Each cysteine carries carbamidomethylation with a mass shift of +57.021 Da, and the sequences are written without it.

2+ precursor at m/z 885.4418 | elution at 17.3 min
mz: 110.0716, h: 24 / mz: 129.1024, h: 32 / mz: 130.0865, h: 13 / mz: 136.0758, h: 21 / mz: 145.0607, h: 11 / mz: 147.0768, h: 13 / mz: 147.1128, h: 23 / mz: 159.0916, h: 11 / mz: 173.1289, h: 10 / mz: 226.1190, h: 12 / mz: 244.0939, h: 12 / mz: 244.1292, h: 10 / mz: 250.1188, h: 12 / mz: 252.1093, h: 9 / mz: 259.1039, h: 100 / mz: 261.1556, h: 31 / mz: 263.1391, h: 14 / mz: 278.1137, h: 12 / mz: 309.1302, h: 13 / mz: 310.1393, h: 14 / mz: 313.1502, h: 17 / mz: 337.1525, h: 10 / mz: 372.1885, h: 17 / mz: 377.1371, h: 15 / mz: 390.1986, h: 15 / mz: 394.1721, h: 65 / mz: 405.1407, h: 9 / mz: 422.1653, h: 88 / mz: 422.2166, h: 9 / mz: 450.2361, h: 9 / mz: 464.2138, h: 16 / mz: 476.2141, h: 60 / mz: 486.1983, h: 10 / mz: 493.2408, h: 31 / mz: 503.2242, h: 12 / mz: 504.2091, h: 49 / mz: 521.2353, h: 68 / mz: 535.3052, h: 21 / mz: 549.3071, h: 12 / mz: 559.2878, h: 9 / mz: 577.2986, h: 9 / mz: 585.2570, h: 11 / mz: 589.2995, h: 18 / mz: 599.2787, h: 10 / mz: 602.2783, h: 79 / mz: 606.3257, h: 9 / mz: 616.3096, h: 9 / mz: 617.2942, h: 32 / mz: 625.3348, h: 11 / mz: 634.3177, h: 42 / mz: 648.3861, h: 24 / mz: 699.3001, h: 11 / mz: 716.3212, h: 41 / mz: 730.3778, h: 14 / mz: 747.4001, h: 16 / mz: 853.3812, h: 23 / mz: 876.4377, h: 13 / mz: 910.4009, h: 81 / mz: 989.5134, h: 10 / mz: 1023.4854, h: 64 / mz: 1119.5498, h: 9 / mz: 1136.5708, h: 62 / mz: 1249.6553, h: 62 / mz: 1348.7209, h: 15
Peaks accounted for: 147.1128 (y_1); 261.1556 (y_2); 390.1986 (y_3); 602.2783 (y_5); 716.3212 (y_6); 853.3812 (y_7); 910.4009 (y_8); 1023.4854 (y_9); 1136.5708 (y_10); 1249.6553 (y_11); 625.3348 (y_11^2); 1348.7209 (y_12); 145.0607 (b_2); 259.1039 (b_3); 422.1653 (b_4); 521.2353 (b_5); 634.3177 (b_6); 747.4001 (b_7); 129.1024 (y_1-18); 130.0865 (y_1-17); 244.1292 (y_2-17); 372.1885 (y_3-18); 585.2570 (y_5-17); 699.3001 (y_6-17); 1119.5498 (y_10-17); 405.1407 (b_4-17); 503.2242 (b_5-18); 504.2091 (b_5-17); 616.3096 (b_6-18); 617.2942 (b_6-17); 730.3778 (b_7-17); 394.1721 (a_4); 493.2408 (a_5); 606.3257 (a_6); 876.4377 (parent-18^2); 244.0939 (EN internal); 250.1188 (NY-28 internal); 252.1093 (HN internal); 263.1391 (YV internal); 278.1137 (NY internal); 309.1302 (GHN internal); 422.2166 (IGHN internal); 110.0716 (imm. H); 136.0758 (imm. Y)
Proposed peptide: SGNYVIIIGHNPDENK (99%)
Mods: none
Calculated mass: 1768.8744 Da
Backbone bonds with an ion: 13 of 15
Protein's organism: Saccharomyces cerevisiae
Measured neutral mass: 1768.869 Da
Residues the ladder does not order: S1-G2, P12-D13

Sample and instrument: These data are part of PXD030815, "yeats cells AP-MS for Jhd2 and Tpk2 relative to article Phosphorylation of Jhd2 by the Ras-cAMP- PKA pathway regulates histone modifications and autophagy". Source species: Saccharomyces cerevisiae. The sample: material: affinity-purified protein complexes from cell lysate; medium: YPD rich medium; time: grown to OD600 1.0; extract: anti-FLAG or IgG bead affinity purification, on-bead trypsin digest. Digestion: trypsin. MS instrument: Q Exactive HF | fragmentation: HCD.